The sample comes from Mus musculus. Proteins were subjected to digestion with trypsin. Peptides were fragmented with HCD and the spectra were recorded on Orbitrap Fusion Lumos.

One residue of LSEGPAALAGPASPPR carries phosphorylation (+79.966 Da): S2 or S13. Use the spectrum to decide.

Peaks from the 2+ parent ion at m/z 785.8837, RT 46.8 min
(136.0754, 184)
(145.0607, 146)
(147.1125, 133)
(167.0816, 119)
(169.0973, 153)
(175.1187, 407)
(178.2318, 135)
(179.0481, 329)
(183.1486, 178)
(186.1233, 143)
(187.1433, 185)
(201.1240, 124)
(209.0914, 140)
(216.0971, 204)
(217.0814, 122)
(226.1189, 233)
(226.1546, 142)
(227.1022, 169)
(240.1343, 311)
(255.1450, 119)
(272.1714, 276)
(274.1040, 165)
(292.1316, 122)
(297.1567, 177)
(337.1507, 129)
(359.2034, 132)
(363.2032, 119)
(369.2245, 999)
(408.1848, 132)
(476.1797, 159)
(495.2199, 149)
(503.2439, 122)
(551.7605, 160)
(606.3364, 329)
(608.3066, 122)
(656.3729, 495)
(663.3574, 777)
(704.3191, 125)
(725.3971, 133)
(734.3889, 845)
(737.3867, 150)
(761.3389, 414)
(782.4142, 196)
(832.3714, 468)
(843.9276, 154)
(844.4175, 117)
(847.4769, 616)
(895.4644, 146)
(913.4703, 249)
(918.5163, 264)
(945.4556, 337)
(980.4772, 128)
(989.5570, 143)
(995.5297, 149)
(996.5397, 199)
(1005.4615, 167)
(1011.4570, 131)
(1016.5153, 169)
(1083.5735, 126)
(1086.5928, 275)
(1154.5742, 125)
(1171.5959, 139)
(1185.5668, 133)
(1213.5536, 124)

y7 at 761.3389, y8 at 832.3714 and y9 at 945.4556: consistent with S13, not with S2. The site turns out to be S13: LSEGPAALAGPAS(ph)PPR.

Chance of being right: 0.99
Annotated peaks: 369.22 y3; 734.39 y8-H3PO4; 663.36 y7-H3PO4; 847.48 y9-H3PO4; 832.37 y8; 761.34 y7; 175.12 y1; 945.46 y9; 606.34 y6-H3PO4; 240.13 int(PAA); 272.17 y2; 918.52 y10-H3PO4; 226.12 int(GPA); 297.16 int(GPAA); 274.10 int(SEG); 169.10 int(PA); 989.56 y11-H3PO4; 704.32 y6; 201.12 b2; 608.31 b7-H2O; 217.08 int(SE); 255.15 y2-NH3